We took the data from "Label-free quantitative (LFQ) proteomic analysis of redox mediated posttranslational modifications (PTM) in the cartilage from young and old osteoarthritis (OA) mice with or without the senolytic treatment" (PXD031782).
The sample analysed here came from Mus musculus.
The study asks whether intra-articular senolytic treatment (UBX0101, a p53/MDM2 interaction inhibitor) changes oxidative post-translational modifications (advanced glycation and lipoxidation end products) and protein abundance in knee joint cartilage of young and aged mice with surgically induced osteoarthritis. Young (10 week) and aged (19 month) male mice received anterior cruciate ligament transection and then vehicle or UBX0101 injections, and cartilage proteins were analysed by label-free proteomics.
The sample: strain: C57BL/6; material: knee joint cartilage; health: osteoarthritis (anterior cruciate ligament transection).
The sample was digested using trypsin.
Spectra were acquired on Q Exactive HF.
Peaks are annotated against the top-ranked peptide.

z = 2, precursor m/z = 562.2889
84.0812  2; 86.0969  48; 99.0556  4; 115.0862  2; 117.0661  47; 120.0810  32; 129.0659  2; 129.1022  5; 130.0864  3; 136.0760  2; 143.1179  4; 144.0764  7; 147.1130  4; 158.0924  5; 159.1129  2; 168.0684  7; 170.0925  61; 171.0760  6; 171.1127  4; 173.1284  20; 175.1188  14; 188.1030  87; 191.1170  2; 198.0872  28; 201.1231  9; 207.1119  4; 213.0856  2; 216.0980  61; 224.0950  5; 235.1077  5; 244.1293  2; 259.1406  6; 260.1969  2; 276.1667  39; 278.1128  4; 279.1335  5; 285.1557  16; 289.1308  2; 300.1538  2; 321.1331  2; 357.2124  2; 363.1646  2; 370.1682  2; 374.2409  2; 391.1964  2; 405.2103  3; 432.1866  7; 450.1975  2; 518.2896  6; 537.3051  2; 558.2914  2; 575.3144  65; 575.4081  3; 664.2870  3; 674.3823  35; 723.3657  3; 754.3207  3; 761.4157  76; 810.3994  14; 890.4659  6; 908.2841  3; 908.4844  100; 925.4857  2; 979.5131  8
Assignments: 908.4844 = y8+, 188.1030 = a2+, 761.4157 = y7+, 575.3144 = y5+, 216.0980 = b2+, 86.0969 = L/I immonium, 117.0661 = a1+, 276.1667 = y2+, 674.3823 = y6+, 120.0810 = F immonium, 198.0872 = b2-H2O+, 175.1188 = y1+, 979.5131 = y9+, 432.1866 = b4-H2O+, 259.1406 = y2-NH3+, 518.2896 = y4+, 890.4659 = y8-H2O+, 158.0924 = y1-NH3+, 235.1077 = int FS, 171.1127 = int GL, 207.1119 = int FS-CO, 143.1179 = int GL-CO, 405.2103 = y3+, 244.1293 = int SVG, 391.1964 = int FSVG, 300.1538 = int GLE, 558.2914 = y5-NH3+, 450.1975 = b4+, 363.1646 = b3+, 357.2124 = int SVGL
Putative IDs:
  [Carbamidomethyl]-SAFSVGLETR (probable, 85%)
Precursor mass error: -3.3 ppm | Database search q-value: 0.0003 | Order taken from the database: none